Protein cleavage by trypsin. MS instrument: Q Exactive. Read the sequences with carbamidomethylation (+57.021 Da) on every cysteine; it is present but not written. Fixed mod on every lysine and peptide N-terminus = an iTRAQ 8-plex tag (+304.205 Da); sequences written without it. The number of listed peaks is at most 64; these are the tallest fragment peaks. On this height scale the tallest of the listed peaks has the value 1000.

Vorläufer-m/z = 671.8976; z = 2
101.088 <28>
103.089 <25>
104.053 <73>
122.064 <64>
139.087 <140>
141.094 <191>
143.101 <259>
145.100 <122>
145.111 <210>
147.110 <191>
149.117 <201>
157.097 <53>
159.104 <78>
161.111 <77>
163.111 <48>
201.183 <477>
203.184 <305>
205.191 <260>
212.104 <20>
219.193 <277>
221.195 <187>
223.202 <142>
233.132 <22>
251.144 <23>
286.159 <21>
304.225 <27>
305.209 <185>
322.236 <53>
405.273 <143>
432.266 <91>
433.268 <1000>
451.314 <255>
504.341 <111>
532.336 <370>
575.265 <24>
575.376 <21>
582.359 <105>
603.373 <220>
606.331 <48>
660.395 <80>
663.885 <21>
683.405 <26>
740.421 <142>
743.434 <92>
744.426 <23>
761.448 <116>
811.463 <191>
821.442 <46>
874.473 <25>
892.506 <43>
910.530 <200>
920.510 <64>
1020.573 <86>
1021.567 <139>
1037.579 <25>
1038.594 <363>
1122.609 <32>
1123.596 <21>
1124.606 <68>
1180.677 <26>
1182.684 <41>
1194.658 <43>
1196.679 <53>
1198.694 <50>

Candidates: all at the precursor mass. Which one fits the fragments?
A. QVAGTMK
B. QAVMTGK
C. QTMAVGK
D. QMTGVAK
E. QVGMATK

QVAGTMK (A). For the b and y ions, the match counts are 11 for A, 5 for B, 3 for C, 4 for D and 5 for E.

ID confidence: 99%
What each peak is: 104.053 imm(M) | 305.209 cleaved tag | 405.273 a1 | 433.268 b1 | 451.314 y1 | 504.341 a2 | 532.336 b2 | 575.376 a3 | 582.359 y2 | 603.373 b3 | 660.395 b4 | 683.405 y3 | 740.421 y4 | 743.434 b5-H2O | 744.426 b5-NH3 | 761.448 b5 | 811.463 y5 | 874.473 b6-H2O | 892.506 y6-H2O | 910.530 y6